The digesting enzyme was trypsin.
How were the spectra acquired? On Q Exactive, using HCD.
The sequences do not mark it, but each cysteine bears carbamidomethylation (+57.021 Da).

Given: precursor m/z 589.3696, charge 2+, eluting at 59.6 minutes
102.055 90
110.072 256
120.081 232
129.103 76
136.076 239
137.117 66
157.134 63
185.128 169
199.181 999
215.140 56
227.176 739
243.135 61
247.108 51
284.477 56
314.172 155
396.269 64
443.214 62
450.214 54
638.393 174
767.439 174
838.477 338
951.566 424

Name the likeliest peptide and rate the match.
{"ILLAELEQLK[+8.0142]": "99%"}

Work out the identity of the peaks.
102.055: imm(E) | 137.117: y1-H2O | 157.134: int LA-CO | 185.128: int LA | 199.181: a2 | 215.140: int EL-CO | 227.176: b2 | 243.135: int EL | 314.172: int LAE | 396.269: y3 | 443.214: int AELE | 638.393: y5 | 767.439: y6 | 838.477: y7 | 951.566: y8

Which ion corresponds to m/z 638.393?
That peak, m/z 638.393, is y5: the last 5 residues (LEQLK), charge 1+.

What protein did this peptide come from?
Vimentin (VIM, P08670, Homo sapiens), residues 130 to 139.